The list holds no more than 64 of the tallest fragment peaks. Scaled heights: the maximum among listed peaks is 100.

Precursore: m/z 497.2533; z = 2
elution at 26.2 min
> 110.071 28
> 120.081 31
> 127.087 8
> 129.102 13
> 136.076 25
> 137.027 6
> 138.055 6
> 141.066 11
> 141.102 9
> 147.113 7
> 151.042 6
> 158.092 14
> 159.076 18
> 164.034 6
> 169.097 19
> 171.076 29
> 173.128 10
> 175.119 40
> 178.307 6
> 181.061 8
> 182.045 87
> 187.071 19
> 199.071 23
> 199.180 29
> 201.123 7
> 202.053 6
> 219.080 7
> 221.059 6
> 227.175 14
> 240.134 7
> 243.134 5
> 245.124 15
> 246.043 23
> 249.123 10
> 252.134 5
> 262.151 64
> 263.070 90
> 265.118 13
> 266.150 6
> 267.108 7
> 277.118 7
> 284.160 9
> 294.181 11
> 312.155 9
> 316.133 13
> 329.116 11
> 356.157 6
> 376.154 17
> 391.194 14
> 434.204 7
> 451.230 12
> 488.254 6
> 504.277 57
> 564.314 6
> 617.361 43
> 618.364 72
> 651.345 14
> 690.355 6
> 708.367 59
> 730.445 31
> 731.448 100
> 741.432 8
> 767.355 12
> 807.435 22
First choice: GEVGSIFER (firm, 99%)
Molecular formula: C43H68N12O15; Theoretical neutral mass: 992.4927 Da; Error: -0.7 ppm; Explained intensity: 19%; Source protein: Dolichyl-diphosphooligosaccharide--protein glycosyltransferase subunit 2 (O3P69_001945, A0AAW0V0E2); Protein positions: 170-178; Precursor neutral mass: 992.492 Da; Order taken from the database: G1-E2, F7-E8
Annotation: y_6 708.367; y_1 175.119; Imm-F 120.081; y_7 807.435; b_2 187.071; a_2 159.076; y_1-NH3 158.092; y_5 651.345; y_3 451.230; y_3-NH3 434.204; y_4 564.314

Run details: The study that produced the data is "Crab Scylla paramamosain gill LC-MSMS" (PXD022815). The sample derives from Scylla paramamosain. Label-free proteomics of mud crab gills to study responses to low (5 ppt) and high (33 ppt) salinity compared with 25 ppt control, after 6 hours and 10 days of exposure. Three individuals per group were sampled. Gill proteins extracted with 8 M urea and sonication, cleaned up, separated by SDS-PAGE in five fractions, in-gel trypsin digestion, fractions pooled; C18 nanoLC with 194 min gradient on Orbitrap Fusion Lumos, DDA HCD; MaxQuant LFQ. enzyme=trypsin. Setup: Orbitrap Fusion Lumos, HCD.